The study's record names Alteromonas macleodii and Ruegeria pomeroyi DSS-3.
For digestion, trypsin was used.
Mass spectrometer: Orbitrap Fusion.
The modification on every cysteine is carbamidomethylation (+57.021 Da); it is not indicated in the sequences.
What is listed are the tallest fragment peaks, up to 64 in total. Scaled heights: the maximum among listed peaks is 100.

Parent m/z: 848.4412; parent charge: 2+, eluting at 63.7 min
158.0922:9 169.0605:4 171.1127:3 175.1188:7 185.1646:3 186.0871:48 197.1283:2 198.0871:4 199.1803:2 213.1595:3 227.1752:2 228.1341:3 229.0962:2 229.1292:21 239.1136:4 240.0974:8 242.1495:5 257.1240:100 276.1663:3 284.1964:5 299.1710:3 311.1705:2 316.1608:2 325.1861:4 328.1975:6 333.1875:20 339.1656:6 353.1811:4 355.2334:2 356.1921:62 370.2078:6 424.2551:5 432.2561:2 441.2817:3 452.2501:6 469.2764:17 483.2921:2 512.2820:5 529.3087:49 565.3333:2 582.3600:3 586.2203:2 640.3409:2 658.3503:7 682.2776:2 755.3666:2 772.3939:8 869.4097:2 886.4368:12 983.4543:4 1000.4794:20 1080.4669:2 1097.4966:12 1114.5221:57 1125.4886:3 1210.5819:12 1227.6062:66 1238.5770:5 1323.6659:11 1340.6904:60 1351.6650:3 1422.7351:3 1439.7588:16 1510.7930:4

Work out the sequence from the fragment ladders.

Precursor: m/z 848.4412; charge: 2+; neutral mass: 1694.868 Da.

With water plus a proton (19.018) as the starting point, the y ladder from the C-terminus reads:
y1 175.1188: +156.1010 = R
y2 276.1663: +101.0475 = T
y3 333.1875: +57.0212 = G
y4 432.2561: +99.0686 = V
y5 529.3087: +97.0526 = P
y6 658.3503: +129.0416 = E
y7 772.3939: +114.0436 = N
y8 886.4368: +114.0429 = N
y9 1000.4794: +114.0426 = N
y10 1114.5221: +114.0427 = N
y11 1227.6062: +113.0841 = L/I
y12 1340.6904: +113.0842 = L/I
y13 1439.7588: +99.0684 = V
y14 1510.7930: +71.0342 = A
What is left from the last y ion to MH+: 185.08 = possibly A + N, or G + Q (order not shown)

The b series is read from the N-terminus and starts from a proton (1.007):
b2 186.0871: +185.0798 = possibly A + N, or G + Q (order not shown)
b3 257.1240: +71.0369 = A
b4 356.1921: +99.0681 = V
b5 469.2764: +113.0843 = L/I
b6 582.3600: +113.0836 = L/I

These steps get as far as <185.0798>AVLLNNNNEPVGTR, leaving the gaps open. Any L could be I.

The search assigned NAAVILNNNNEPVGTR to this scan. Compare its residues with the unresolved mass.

The gap of 185.0798 is NA, calculated 185.080.
The peptide's calculated mass is 1694.870 Da.

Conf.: 0.99
Fragment assignments: {"b3": 257.1240, "y11": 1227.6062, "b4": 356.1921, "y12": 1340.6904, "y10": 1114.5221, "y5": 529.3087, "b2": 186.0871, "a3": 229.1292, "y9": 1000.4794, "y3": 333.1875, "b5": 469.2764, "y13": 1439.7588, "y11-NH3": 1210.5819, "y8": 886.4368, "y10-NH3": 1097.4966, "y12-NH3": 1323.6659, "a2": 158.0922, "b3-NH3": 240.0974, "y7": 772.3939, "y6": 658.3503, "y1": 175.1188, "b5-NH3": 452.2501, "a4": 328.1975, "b4-NH3": 339.1656, "internal AVI": 284.1964, "internal AAV": 242.1495, "y5-NH3": 512.2820, "y14": 1510.7930, "b2-NH3": 169.0605, "y9-NH3": 983.4543, "b3-H2O": 239.1136, "y2": 276.1663, "y13-NH3": 1422.7351, "internal AV": 171.1127, "internal VI": 213.1595, "a5": 441.2817, "b6": 582.3600, "internal LN": 228.1341, "internal VI-CO": 185.1646, "internal AAVI": 355.2334, "y8-NH3": 869.4097, "y4": 432.2561, "y6-H2O": 640.3409, "b6-NH3": 565.3333, "internal IL-CO": 199.1803, "y3-NH3": 316.1608, "internal PV": 197.1283, "internal IL": 227.1752, "y7-NH3": 755.3666}